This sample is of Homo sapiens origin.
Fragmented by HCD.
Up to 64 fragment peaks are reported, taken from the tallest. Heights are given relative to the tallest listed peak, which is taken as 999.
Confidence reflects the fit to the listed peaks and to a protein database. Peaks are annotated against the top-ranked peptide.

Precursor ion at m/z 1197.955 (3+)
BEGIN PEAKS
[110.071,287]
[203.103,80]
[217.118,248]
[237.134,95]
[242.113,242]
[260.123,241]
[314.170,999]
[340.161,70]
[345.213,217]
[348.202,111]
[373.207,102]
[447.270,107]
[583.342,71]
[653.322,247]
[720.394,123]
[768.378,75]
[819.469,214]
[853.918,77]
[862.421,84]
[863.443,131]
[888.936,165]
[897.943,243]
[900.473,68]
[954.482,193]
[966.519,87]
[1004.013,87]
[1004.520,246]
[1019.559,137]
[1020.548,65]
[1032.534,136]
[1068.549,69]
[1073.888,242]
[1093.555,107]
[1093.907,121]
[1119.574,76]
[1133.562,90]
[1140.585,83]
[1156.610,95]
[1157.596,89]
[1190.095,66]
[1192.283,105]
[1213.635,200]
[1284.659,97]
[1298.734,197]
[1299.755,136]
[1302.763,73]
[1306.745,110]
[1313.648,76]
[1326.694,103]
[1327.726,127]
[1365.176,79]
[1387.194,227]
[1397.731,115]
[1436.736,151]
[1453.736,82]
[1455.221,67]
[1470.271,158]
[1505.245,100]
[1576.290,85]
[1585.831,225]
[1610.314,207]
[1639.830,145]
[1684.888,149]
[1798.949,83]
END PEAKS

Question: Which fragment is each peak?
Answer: H immonium 110.071, b2 203.103, y2 217.118, internal-HV 237.134, b3-H2O 242.113, b3 260.123, y3 314.170, internal-PNQ 340.161, a4 345.213, internal-PIH 348.202, b4 373.207, internal-PIHV 447.270, b6 583.342, y6 653.322, b7 720.394, b8 819.469, b16++ 862.421, b17-H2O++ 888.936, b17++ 897.943, b18++ 954.482, b19++ 1004.013, y9 1019.559, b20++ 1032.534, y21++ 1119.574, b22++ 1133.562, y10 1156.610, b23++ 1190.095, precursor-NH3+++ 1192.283, y11 1213.635, y25++ 1313.648, y26++ 1387.194, y27++ 1436.736, b28++ 1470.271, y28++ 1505.245, y15 1585.831, y30++ 1610.314, b31++ 1639.830, y16 1684.888

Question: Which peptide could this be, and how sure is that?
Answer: TTGIPIHVFGTETHMTAIVGMALGHRPIPNQPPT
Chance of being right: 99%